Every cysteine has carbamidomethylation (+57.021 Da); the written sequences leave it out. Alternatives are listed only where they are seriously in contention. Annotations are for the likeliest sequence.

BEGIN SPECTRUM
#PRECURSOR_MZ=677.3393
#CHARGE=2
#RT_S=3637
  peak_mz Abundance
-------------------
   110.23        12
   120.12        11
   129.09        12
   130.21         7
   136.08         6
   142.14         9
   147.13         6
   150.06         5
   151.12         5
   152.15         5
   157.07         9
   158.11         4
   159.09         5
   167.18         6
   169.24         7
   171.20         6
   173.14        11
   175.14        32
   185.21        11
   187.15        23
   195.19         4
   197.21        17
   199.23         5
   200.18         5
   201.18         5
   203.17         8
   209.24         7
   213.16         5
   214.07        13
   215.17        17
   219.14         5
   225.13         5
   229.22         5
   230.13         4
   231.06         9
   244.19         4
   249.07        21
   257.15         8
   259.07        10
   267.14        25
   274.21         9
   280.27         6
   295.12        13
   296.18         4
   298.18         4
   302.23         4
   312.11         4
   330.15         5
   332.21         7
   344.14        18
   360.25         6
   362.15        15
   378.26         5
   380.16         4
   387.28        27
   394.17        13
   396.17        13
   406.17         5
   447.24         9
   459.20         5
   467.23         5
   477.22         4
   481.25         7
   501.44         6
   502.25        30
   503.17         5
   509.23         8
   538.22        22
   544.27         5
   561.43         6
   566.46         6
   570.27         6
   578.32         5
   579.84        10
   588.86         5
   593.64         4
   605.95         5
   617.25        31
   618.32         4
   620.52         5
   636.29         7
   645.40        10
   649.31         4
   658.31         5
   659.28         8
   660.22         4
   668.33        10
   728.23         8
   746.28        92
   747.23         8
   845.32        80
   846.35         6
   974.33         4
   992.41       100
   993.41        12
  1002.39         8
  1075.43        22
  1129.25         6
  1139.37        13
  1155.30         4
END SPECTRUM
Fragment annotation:
| m/z | ion |
|---|---|
| 992.41 | y8 |
| 746.28 | y6 |
| 845.32 | y7 |
| 175.14 | y1 |
| 617.25 | y5 |
| 502.25 | y4 |
| 387.28 | y3 |
| 187.15 | a2 |
| 344.14 | b3-H2O |
| 215.17 | b2 |
| 197.21 | b2-H2O |
| 362.15 | b3 |
| 1139.37 | y9 |
| 993.41 | y8 isotope |
| 120.12 | immonium F |
| 668.33 | precursor-H2O++ |
| 274.21 | y2 |
| 157.07 | y1-H2O |
| 728.23 | y6-H2O |
| 509.23 | b4 |
| 257.15 | y2-NH3 |
| 747.23 | y6 isotope |
| 481.25 | a4 |
| 846.35 | y7 isotope |
| 503.17 | y4 isotope |
| 618.32 | y5 isotope |
Top hit: LTM(ox)FVEDDIVR (0.99)
Molecular formula: C59H96N14O20S; Calculated mass: 1352.6646 Da; Error: -0.4 ppm; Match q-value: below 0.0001; Species: Salmonella phage; Precursor neutral mass: 1352.664 Da

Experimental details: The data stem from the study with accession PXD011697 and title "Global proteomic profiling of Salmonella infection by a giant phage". Taxonomy: Salmonella phage SPN3US. Digest: trypsin. Measured on Orbitrap Fusion Lumos. Expect fragment mass errors of up to 0.5 m/z.